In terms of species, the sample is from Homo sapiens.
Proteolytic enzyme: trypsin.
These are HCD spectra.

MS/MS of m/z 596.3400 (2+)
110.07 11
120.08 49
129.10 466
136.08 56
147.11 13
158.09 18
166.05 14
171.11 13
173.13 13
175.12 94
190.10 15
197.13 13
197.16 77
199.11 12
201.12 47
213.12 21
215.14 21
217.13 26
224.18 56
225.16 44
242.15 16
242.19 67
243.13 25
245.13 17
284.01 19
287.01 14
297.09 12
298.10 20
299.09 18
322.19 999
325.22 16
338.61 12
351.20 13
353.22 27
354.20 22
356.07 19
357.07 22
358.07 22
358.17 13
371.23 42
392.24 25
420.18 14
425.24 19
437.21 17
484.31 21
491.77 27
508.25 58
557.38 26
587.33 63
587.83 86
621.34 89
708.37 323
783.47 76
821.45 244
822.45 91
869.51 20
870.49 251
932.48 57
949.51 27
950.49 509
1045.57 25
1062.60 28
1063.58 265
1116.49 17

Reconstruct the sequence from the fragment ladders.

Precursor at m/z 596.3400 and 2+, hence neutral mass 1190.665 Da.

Starting from water plus a proton (19.018), the y series reads from the C-terminus:
y1 175.12: +156.10 = R
y2 322.19: +147.07 = F
y3 437.21: +115.02 = D
y4 508.25: +71.04 = A
y5 621.34: +113.09 = L/I
y6 708.37: +87.03 = S
y7 821.45: +113.08 = L/I
y8 950.49: +129.04 = maybe E
y9 1063.58: +113.09 = L/I
What remains between the final y ion and the whole peptide (MH+)? 128.09 = K

Series: b; read from: N-terminus; start: a proton (1.007):
b2 242.19: +241.18 = a gap consistent with K + L/I
b3 371.23: +129.04 = maybe E
b4 484.31: +113.08 = L/I
b? 870.49: +386.18 = a gap that this step does not resolve
How far from the last b ion to MH+ minus water? 303.17 = a gap consistent with F + R

Combined: KL(129.04 Da)LSLADFR. These steps give only the mass of each gap. Mass does not tell L from I, so L stands for either.

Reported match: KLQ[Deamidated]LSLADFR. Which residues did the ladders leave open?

- Q[Deamidated]: calculated 129.043, observed 129.04
The whole peptide comes to 1190.666 Da, against 1190.665 measured.

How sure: 99%
Ions assigned: imm F (120.08), y1-NH3 (158.09), int. LS-CO (173.13), y1 (175.12), int. LS (201.12), int. LQ[Deamidated]-CO (215.14), b2-H2O (224.18), b2-NH3 (225.16), b2 (242.19), int. LQ[Deamidated] (243.13), y2 (322.19), b3-H2O (353.22), b3-NH3 (354.20), b3 (371.23), y3-NH3 (420.18), y3 (437.21), b4 (484.31), y4 (508.25), parent-H2O²⁺ (587.33), parent-NH3²⁺ (587.83), y5 (621.34), y6 (708.37), y7 (821.45), b8 (870.49), y8-H2O (932.48), y8 (950.49), y9-H2O (1045.57), y9 (1063.58)